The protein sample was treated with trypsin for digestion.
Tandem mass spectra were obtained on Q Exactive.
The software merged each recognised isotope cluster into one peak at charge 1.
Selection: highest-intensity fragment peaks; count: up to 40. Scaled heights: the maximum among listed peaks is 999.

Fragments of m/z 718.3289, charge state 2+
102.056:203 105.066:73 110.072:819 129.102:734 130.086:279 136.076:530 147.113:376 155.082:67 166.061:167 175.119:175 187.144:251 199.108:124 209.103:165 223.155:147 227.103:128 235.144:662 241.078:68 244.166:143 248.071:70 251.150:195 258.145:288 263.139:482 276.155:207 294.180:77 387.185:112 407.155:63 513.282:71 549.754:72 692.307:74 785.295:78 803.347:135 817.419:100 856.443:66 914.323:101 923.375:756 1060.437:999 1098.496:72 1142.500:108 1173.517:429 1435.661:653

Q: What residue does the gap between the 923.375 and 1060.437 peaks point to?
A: The peaks are 137.062 apart, matching histidine (H) with residue mass 137.059.

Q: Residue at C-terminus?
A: K (lysine).

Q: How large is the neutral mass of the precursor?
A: Mass (neutral) 1434.643 Da, computed as (m/z − 1.00728) × 2.

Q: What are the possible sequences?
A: {"YVLHCQGTEEEK": 0.99}

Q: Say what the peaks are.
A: y(1)+ (147.113); y(2)+ (276.155); y(6)+ (692.307); y(8)+ (923.375); y(9)+ (1060.437); y(10)+ (1173.517); b(2)+ (263.139); b(4)+ (513.282); y(1)-H2O+ (129.102); y(1)-NH3+ (130.086); y(2)-H2O+ (258.145); y(3)-H2O+ (387.185); y(7)-NH3+ (803.347); b(10)-H2O+ (1142.500); a(2)+ (235.144); p+ (1435.661); int(LH-CO) (223.155); int(LH) (251.150); imm(E) (102.056); imm(H) (110.072); imm(Y) (136.076)

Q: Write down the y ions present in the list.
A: y1, y2, y6, y8, y9 and y10.

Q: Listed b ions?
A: b2 and b4.

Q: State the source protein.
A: Eukaryotic peptide chain release factor subunit 1 (ETF1, P62495), residues 331 to 342.

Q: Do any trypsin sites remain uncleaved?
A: No missed cleavages.